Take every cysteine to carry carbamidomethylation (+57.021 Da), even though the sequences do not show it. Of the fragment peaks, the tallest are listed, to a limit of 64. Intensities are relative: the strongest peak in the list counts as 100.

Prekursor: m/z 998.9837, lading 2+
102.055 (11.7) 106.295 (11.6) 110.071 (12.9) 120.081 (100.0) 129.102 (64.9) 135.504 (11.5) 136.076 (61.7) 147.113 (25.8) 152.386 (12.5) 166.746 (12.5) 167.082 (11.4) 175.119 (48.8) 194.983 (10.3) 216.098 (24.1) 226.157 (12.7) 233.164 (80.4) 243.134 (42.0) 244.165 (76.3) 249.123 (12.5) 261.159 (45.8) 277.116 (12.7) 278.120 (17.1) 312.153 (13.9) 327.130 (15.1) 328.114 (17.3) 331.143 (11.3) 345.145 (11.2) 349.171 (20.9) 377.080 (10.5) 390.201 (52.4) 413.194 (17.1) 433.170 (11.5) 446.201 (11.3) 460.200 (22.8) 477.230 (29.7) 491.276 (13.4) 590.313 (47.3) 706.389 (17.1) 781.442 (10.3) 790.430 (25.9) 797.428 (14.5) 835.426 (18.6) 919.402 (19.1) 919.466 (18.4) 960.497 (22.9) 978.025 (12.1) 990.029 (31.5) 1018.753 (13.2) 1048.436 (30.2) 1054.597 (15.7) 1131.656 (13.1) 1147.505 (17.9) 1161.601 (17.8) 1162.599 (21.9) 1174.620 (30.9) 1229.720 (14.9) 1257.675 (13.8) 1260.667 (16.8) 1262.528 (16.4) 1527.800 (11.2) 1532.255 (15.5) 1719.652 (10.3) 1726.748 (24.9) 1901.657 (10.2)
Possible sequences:
1. FLESQ(+0.98)MVIEESILQSDK (prob. 70%)
2. FLESQMVIEESILQSDK at M+1 (prob. 20%)
Deamidation and a 13C precursor both add about 1 Da.
Neutral mass: 1995.953 Da
Assigned peaks (first sequence):
ion	m/z
y1	147.113
y3	349.171
y5	590.313
y7	790.430
y8	919.466
y10	1161.601
y11	1260.667
b2	261.159
b3	390.201
b4	477.230
y1-H2O	129.102
y4-NH3	460.200
a2	233.164
imm(E)	102.055
imm(F)	120.081
y10 iso1	1162.599

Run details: The material is from Homo sapiens. Sample conditions: clinical group: histologically normal; time: adult; material: esophagus; extract: SDS-PAGE gel protein fractionation; method: gel fractionation, LTQ Orbitrap Velos; fraction: 20. Digestion of the proteins employed trypsin. Which fragmentation method? HCD.